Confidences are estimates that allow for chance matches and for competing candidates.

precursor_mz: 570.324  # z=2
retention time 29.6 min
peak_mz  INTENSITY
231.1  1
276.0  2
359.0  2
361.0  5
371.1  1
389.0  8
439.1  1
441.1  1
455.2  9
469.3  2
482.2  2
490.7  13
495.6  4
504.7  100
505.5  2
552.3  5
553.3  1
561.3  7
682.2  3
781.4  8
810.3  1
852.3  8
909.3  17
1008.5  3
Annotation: y2 +VL 231.1; y4 +AG 359.0; b3 +VDR 371.1; b6 +PDV 682.2; b7 +V 781.4; b8 +A 852.3; b9 +G 909.3; b9(2+) 455.2; b10 +V 1008.5; b10(2+) 504.7; p-18(2+) 561.3
Shortlist: {"VDRPDVVAGVL": 0.99}
Modified residues: none | Elemental formula: C50H86N14O16 | Explained intensity: 77% | Cleavages seen: 6 of 10 | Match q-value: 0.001 | Protein: Aspartate carbamoyltransferase regulatory chain (pyrI, Q9HHN3) | Location: 98-108 | Protein's organism: Halobacterium salinarum | Residues whose order the peaks leave open: V1-R3, P4-V6

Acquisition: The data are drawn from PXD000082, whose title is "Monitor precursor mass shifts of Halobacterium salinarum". Species listed for the study: Halobacterium salinarum and Homo sapiens. Protein digestion was performed with trypsin. Setup: LTQ Orbitrap, CID. Fragments were measured at unit resolution, so match them within 0.5 m/z.